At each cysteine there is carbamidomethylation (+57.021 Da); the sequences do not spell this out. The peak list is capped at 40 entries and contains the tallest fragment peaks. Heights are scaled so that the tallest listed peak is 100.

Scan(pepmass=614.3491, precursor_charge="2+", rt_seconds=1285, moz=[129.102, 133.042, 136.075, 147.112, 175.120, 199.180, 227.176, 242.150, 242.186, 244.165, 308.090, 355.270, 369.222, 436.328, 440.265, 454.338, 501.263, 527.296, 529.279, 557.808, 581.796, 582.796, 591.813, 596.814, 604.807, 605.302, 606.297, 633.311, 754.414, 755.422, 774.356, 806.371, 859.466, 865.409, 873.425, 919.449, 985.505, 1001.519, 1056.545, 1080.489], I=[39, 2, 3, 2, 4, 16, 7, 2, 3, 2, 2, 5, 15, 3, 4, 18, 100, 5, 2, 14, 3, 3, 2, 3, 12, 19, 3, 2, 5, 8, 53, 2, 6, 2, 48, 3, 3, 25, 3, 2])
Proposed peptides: {"LIKVCSSAPPR": "99%"}
Mods: only the fixed ones
Calculated monoisotopic mass: 1226.6805 Da
Precursor mass error: +2.5 ppm
Precursor neutral mass: 1226.684 Da
Residues the ladder does not order: C5-S6
Fragment ions:
- 175.120: y1
- 369.222: y3
- 440.265: y4
- 527.296: y5
- 774.356: y7
- 873.425: y8
- 1001.519: y9
- 501.263: y9^2
- 557.808: y10^2
- 227.176: b2
- 355.270: b3
- 454.338: b4
- 859.466: b8
- 436.328: b4-18
- 199.180: a2
- 242.186: int(IK)
- 133.042: imm. C(cam)

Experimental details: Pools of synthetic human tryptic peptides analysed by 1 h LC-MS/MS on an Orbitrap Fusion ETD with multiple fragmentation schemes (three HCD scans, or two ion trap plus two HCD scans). Conditions of this sample: run type: standard. Method used for fragmentation: HCD. These are synthetic peptides, not a digest.